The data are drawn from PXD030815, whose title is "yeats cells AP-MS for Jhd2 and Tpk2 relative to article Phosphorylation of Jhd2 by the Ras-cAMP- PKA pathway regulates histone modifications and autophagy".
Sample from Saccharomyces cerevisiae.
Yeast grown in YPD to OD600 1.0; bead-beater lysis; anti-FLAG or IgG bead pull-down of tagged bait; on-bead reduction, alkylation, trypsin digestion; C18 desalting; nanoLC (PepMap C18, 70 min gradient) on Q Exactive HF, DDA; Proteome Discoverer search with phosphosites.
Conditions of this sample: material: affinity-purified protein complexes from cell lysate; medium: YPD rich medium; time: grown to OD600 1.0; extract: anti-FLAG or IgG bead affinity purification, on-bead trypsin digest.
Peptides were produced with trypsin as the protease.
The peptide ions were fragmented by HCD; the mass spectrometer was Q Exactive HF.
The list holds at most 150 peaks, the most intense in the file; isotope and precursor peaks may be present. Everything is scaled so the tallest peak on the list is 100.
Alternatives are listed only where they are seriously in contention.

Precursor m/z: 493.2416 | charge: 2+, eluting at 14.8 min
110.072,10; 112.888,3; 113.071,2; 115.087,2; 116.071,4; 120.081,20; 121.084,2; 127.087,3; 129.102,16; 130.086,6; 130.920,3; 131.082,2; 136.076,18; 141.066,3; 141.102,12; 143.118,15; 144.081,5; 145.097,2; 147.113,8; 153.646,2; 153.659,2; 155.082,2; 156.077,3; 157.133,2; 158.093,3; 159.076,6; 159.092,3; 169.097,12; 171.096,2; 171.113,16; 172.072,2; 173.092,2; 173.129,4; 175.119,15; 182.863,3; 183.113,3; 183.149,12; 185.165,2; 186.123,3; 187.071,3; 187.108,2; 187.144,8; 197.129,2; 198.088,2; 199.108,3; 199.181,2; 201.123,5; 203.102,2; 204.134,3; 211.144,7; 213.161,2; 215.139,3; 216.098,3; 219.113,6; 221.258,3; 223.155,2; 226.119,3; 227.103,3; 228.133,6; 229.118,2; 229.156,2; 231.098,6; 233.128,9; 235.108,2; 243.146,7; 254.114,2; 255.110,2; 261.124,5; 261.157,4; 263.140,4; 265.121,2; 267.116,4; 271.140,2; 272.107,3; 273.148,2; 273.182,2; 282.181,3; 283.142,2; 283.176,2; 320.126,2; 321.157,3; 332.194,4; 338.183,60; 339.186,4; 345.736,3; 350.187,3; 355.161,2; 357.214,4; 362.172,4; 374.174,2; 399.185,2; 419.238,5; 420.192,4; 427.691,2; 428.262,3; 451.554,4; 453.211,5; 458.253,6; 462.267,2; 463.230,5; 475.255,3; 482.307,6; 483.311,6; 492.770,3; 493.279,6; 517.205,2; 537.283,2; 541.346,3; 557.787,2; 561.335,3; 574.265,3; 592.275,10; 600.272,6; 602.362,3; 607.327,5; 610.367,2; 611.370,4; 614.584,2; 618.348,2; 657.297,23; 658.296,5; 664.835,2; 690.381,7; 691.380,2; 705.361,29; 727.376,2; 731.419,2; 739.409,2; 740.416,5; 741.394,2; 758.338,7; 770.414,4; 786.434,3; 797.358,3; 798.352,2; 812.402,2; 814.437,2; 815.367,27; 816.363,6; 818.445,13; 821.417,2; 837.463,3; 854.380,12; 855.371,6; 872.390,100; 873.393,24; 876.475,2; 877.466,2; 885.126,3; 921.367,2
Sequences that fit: {"IGGTGFDYR": "99%"}
Modifications: none
Share of listed intensity explained: 46%
Bond coverage: 8 of 8
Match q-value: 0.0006
Protein match: 1,4-alpha-glucan-branching enzyme (GLC3, P32775)
Location: 431-439
Precursor neutral mass: 984.469 Da
Peptide ends: one end was not made by the enzyme
Fragment matches: {"120.081": "Imm-F", "121.084": "Imm-F isotope", "131.082": "int(GT-CO)", "136.076": "Imm-Y", "141.066": "int(GT-H2O)", "143.118": "a2+", "158.093": "y1-NH3+", "159.076": "int(GT)", "171.113": "b2+", "175.119": "y1+", "198.088": "int(GGT-H2O)", "216.098": "int(GGT)", "228.133": "b3+", "320.126": "int(GFD)", "321.157": "y2-NH3+", "338.183": "y2+", "339.186": "y2+ isotope", "399.185": "y7-H2O++", "427.691": "y8-H2O++", "453.211": "y3+", "600.272": "y4+", "657.297": "y5+", "658.296": "y5+ isotope", "758.338": "y6+", "797.358": "y7-H2O+", "815.367": "y7+", "816.363": "y7+ isotope", "854.380": "y8-H2O+", "855.371": "y8-NH3+", "872.390": "y8+", "873.393": "y8+ isotope"}